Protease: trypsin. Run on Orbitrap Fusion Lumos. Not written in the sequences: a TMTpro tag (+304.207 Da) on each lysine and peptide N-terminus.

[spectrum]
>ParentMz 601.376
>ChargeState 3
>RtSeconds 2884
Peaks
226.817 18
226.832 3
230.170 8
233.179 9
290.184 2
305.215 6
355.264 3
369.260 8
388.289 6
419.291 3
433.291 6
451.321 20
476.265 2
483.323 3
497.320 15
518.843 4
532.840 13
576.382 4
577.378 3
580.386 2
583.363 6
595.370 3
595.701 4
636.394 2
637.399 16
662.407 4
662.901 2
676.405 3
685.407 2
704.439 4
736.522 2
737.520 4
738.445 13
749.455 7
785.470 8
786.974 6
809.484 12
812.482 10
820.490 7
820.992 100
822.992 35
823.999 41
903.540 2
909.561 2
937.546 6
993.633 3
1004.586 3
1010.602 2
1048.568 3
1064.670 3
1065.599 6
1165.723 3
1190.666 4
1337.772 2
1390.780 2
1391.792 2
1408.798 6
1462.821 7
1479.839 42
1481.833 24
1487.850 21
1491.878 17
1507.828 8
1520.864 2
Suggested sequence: KQQATWK
ID confidence: 99%
Calculated monoisotopic mass: 1801.1032 Da
Share of listed intensity explained: 26%
Backbone bonds with an ion: 6 of 6
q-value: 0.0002
Observed mass: 1801.106 Da
Stretches of unproven order: none
Fragment assignments: intact tag (305.215), b1++ (369.260), b2++ (433.291), y1 (451.321), b3++ (497.320), b4++ (532.840), b5++ (583.363), parent-H2O+++ (595.370), parent-NH3+++ (595.701), y2 (637.399), b6++ (676.405), b1 (737.520), y3 (738.445), y4 (809.484), y5 (937.546), b3 (993.633), y6-NH3 (1048.568), b4 (1064.670), y6 (1065.599), b5 (1165.723)